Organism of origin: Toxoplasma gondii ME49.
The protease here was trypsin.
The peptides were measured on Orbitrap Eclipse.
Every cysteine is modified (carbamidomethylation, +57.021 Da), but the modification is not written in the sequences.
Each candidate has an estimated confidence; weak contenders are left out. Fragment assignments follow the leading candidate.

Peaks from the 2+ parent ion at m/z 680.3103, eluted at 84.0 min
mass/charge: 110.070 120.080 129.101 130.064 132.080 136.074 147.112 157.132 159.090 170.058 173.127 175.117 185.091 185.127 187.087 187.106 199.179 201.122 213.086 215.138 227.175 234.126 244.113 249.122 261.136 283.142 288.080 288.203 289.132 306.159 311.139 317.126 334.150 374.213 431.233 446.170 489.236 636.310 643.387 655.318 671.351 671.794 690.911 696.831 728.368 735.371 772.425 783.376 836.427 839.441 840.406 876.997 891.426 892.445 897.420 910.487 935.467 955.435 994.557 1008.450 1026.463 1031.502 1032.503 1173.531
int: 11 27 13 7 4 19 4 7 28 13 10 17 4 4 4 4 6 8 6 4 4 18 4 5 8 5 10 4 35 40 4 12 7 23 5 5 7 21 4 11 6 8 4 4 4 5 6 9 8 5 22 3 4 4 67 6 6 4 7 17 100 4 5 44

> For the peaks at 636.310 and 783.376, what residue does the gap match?
The step is 147.066; phenylalanine (F) has residue mass 147.068 and matches it.

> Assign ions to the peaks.
  175.117 y1 +R
  374.213 y3 +AQ
  489.236 y4 +D
  636.310 y5 +F
  783.376 y6 +F
  840.406 y7 +G
  897.420 y8 +G
  1026.463 y9 +E
  1173.531 y10 +F
  334.150 b2 +WF
  1008.450 y9-H2O
  306.159 a2
  671.794 parent-NH3++
  120.080 F immonium
  159.090 W immonium

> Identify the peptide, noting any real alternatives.
WFEGGFFDAQR (confidence 99%)